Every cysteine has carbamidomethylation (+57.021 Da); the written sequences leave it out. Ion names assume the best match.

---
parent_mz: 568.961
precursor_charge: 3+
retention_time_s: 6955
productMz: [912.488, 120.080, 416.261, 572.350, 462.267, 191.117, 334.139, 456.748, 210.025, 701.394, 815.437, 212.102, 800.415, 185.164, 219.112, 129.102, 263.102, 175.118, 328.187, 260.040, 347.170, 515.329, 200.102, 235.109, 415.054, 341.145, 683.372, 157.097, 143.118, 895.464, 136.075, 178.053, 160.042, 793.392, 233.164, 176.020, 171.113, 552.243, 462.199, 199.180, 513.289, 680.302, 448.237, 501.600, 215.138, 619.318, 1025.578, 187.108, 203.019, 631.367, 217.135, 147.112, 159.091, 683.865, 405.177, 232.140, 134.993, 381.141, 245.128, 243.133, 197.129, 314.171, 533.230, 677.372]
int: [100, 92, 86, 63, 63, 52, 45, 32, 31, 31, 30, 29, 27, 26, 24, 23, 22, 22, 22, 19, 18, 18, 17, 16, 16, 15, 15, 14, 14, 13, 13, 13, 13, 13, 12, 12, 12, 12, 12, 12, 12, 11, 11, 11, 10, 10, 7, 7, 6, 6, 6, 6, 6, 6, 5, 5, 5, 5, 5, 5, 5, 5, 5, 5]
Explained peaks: 120.080: imm. F, 129.102: int GV-CO, 143.118: int GL-CO, 157.097: int GV, 171.113: int GL, 175.118: y1+, 191.117: a2+, 200.102: int AQ, 212.102: int PN, 219.112: b2+, 235.109: int FD-CO, 263.102: int FD, 334.139: b3+, 341.145: int PNE, 347.170: int FAQ, 416.261: y4+, 448.237: y9-NH3++, 456.748: y9++, 462.199: int DFAQ, 513.289: y10++, 515.329: y5+, 552.243: b5+, 572.350: y6+, 677.372: y13-H2O++, 680.302: b6+, 701.394: y7+, 793.392: b7+, 815.437: y8+, 895.464: y9-NH3+, 912.488: y9+, 1025.578: y10+
Proposed sequence: AFDFAQLPNEGVGLAR, probability 99%
PTMs: none | Calculated monoisotopic mass: 1703.8631 Da | Bond coverage: 11 of 15 | Source protein: Phosphoenolpyruvate synthase (ppsA, Q02KR1) | Neutral mass: 1703.861 Da | Order not fixed by the main ion series: A1-F2, F4-A5, G13-A15

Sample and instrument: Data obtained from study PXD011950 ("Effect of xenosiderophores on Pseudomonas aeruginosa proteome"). The sample originates from Pseudomonas aeruginosa PAO1. Protein digestion was performed with trypsin. Measured on Q Exactive.